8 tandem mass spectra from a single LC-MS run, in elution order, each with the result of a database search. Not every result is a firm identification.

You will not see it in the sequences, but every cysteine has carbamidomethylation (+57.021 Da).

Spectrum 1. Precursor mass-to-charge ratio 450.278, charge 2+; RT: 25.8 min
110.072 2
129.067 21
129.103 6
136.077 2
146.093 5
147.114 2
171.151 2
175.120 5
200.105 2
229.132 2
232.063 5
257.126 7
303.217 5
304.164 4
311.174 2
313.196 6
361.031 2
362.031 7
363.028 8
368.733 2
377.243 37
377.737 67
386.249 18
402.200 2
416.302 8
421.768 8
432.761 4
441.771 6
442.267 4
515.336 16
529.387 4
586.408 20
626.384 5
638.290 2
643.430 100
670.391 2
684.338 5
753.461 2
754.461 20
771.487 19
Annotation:
- y1, 147.114
- y2, 303.217
- y3, 416.302
- y4, 529.387
- y5, 586.408
- y6, 643.430
- y7, 771.487
- y7 2+, 386.249
- y8 2+, 421.768
- b2, 129.067
- b3, 257.126
- y1-H2O, 129.103
- y7-NH3, 754.461
- y7-NH3 2+, 377.737
- a3, 229.132
- AQ internal, 200.105
ID: GAQGGLLRK
Estimated confidence: very strong
Calculated monoisotopic mass: 898.5348 Da
Protein: DNA oxidative demethylase ALKBH2 (ALKBH2, Q6NS38)
Species: Homo sapiens

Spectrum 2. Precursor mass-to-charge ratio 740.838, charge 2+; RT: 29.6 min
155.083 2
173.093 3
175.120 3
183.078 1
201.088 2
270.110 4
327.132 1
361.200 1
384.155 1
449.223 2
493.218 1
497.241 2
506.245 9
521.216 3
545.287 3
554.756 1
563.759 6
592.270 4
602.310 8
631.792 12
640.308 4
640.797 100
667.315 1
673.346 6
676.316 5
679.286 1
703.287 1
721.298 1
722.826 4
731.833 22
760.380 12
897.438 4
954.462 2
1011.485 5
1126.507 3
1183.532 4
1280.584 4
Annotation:
- y1, 175.120
- y2, 361.200
- y4, 545.287
- y5, 602.310
- y6, 673.346
- y7, 760.380
- y8, 897.438
- y8 2+, 449.223
- y9, 954.462
- y10, 1011.485
- y10 2+, 506.245
- y11, 1126.507
- y11 2+, 563.759
- y12, 1183.532
- y12 2+, 592.270
- y13, 1280.584
- y13 2+, 640.797
- y14 2+, 676.316
- b2, 201.088
- b8, 721.298
- y10-H2O 2+, 497.241
- y11-H2O 2+, 554.756
- y13-H2O 2+, 631.792
- y14-H2O 2+, 667.315
- b2-H2O, 183.078
- b8-H2O, 703.287
- a2, 173.093
- precursor-H2O 2+, 731.833
- PG internal, 155.083
- PGN[+0.9840] internal, 270.110
- PGN[+0.9840]G internal, 327.132
- PGN[+0.9840]GG internal, 384.155
- PGN[+0.9840]GGH internal, 521.216
ID: EAPGN[+0.9840]GGHSAGPSWR
Estimated confidence: very strong
Calculated monoisotopic mass: 1479.6491 Da
Protein: DNA oxidative demethylase ALKBH2 (ALKBH2, Q6NS38)
Species: Homo sapiens

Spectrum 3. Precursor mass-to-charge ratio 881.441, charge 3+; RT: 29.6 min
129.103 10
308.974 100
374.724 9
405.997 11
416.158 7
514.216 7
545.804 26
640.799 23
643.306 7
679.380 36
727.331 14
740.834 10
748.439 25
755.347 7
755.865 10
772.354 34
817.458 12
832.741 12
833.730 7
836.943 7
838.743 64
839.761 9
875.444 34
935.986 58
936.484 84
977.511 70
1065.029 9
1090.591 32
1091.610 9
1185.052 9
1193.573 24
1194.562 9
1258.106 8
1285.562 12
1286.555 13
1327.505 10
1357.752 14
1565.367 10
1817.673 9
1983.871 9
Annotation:
- y6, 748.439
- y6 2+, 374.724
- y9, 977.511
- y10, 1090.591
- y10 2+, 545.804
- y13, 1357.752
- y13 2+, 679.380
- y16 2+, 836.943
- y18 2+, 935.986
- y22 2+, 1193.573
- y23 3+, 838.743
- b5, 643.306
- b6, 772.354
- b11, 1285.562
- b13 2+, 727.331
- y1-H2O, 129.103
- y22-NH3 2+, 1185.052
- precursor-H2O 3+, 875.444
- PTGEE internal, 514.216
- y18 2+ isotope, 936.484
- b11 isotope, 1286.555
ID: KQEEQEPTGEEPAVLGGDKESTRK
Estimated confidence: strong
Calculated monoisotopic mass: 2641.2831 Da
Protein: DNA oxidative demethylase ALKBH2 (ALKBH2, Q6NS38)
Species: Homo sapiens

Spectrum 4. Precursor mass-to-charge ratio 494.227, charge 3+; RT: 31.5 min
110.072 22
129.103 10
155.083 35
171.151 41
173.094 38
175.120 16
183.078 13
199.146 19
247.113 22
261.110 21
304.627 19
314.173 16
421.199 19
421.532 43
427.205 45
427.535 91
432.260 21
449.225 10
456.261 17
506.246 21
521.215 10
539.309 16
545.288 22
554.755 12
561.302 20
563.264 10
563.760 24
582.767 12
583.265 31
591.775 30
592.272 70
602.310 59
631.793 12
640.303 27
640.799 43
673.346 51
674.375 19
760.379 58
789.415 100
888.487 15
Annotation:
- y1, 175.120
- y4, 545.288
- y5, 602.310
- y6, 673.346
- y7, 760.379
- y8 2+, 449.225
- y10 2+, 506.246
- y11 2+, 563.760
- y12 2+, 592.272
- y13 2+, 640.799
- y13 3+, 427.535
- y11-H2O 2+, 554.755
- y12-H2O 2+, 583.265
- y13-H2O 2+, 631.793
- b2-H2O, 183.078
- a2, 173.094
- PG internal, 155.083
- PGN[+0.9840]GGH internal, 521.215
- immonium H, 110.072
ID: EAPGN[+0.9840]GGHSAGPSWR
Estimated confidence: very strong
Calculated monoisotopic mass: 1479.6491 Da
Protein: DNA oxidative demethylase ALKBH2 (ALKBH2, Q6NS38)
Species: Homo sapiens

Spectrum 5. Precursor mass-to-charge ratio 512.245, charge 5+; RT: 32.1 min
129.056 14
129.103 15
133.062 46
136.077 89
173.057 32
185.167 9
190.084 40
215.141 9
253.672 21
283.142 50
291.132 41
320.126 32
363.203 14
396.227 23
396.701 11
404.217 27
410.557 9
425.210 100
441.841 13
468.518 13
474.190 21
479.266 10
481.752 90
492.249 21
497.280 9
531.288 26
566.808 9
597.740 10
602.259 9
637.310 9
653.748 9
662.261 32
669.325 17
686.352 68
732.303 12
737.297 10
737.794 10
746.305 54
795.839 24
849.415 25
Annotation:
- y3, 363.203
- y4, 492.249
- y7 2+, 396.701
- y8, 849.415
- y8 2+, 425.210
- y9 2+, 481.752
- y10 2+, 531.288
- y11 2+, 566.808
- y12 3+, 410.557
- b2-NH3, 283.142
ID: [+43.0058]-KQEEQEPTGEEPAVLGGDKESTR
Estimated confidence: strong
Calculated monoisotopic mass: 2556.1940 Da
Protein: DNA oxidative demethylase ALKBH2 (ALKBH2, Q6NS38)
Species: Homo sapiens

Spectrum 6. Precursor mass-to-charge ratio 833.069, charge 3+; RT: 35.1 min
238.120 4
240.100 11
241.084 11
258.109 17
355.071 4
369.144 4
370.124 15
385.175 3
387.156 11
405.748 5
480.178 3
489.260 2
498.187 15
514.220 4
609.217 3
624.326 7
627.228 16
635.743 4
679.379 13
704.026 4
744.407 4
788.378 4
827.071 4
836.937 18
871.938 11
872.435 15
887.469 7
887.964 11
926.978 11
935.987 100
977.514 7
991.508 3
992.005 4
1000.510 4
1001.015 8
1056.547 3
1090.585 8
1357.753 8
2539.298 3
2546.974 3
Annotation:
- y9, 977.514
- y9 2+, 489.260
- y10, 1090.585
- y13, 1357.753
- y13 2+, 679.379
- y16 2+, 836.937
- y17 2+, 887.469
- y18 2+, 935.987
- y19 2+, 1000.510
- b2, 241.084
- b3, 370.124
- b4, 498.187
- b5, 627.228
- y18-H2O 2+, 926.978
- y19-H2O 2+, 991.508
- y19-NH3 2+, 992.005
- b4-H2O, 480.178
- b5-H2O, 609.217
- precursor-H2O 3+, 827.071
- EQ-H2O internal, 240.100
- EQ internal, 258.109
- EEQ-H2O internal, 369.144
- EPTG internal, 385.175
- EEQ internal, 387.156
- PTGEE internal, 514.220
- y17 2+ isotope, 887.964
- y19 2+ isotope, 1001.015
ID: [-17.0265]-QEEQEPTGEEPAVLGGDKESTRK
Estimated confidence: strong
Calculated monoisotopic mass: 2496.1616 Da
Protein: DNA oxidative demethylase ALKBH2 (ALKBH2, Q6NS38)
Species: Homo sapiens

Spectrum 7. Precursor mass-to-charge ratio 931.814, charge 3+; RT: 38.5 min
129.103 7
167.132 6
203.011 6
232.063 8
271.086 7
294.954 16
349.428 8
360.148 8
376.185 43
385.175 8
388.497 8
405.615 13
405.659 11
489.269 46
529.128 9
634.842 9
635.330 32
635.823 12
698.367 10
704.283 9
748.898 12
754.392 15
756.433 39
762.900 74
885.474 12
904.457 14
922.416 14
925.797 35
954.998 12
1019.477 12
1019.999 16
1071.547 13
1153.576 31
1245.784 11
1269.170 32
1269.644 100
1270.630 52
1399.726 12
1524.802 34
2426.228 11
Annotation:
- y4, 376.185
- y5, 489.269
- y8, 756.433
- y9, 885.474
- y11, 1071.547
- y13, 1269.644
- y13 2+, 635.330
- y24 2+, 1269.170
- b13 2+, 698.367
- b14, 1524.802
- b14 2+, 762.900
- b18 2+, 954.998
- b19 2+, 1019.477
- y1-H2O, 129.103
- b14-NH3 2+, 754.392
- precursor-H2O 3+, 925.797
- EPTG internal, 385.175
ID: GAQGGLLRKQEEQEPTGEEPAVLGGDK
Estimated confidence: strong
Calculated monoisotopic mass: 2792.3941 Da
Protein: DNA oxidative demethylase ALKBH2 (ALKBH2, Q6NS38)
Species: Homo sapiens

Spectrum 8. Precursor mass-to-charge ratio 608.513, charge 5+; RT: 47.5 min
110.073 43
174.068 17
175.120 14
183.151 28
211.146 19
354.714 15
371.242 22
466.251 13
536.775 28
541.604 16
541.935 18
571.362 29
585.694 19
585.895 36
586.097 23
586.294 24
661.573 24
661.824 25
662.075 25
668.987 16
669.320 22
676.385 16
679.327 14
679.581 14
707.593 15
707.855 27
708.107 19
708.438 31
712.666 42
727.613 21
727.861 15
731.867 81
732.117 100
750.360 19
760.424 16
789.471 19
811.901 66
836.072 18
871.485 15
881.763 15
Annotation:
- y1, 175.120
- y3, 371.242
- y5, 571.362
- y6 2+, 354.714
- y7, 871.485
- y25 5+, 585.895
- b2, 211.146
- b7, 676.385
- b8, 789.471
- b13-NH3 2+, 707.855
- a2, 183.151
- immonium H, 110.073
- y25 5+ isotope, 586.097
- y25 5+ 2nd isotope, 586.294
ID: LPLAHGSLLM[+15.9949]MNHPTNTHWYHSLPVR
Estimated confidence: weak
Close rivals: LPLAHGSLLMM[+15.9949]NHPTNTHWYHSLPVR [weak]
Protein: DNA oxidative demethylase ALKBH2 (ALKBH2, Q6NS38)
Species: Homo sapiens

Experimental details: This one is from Homo sapiens. Digestion: trypsin. Fragmentation type: HCD.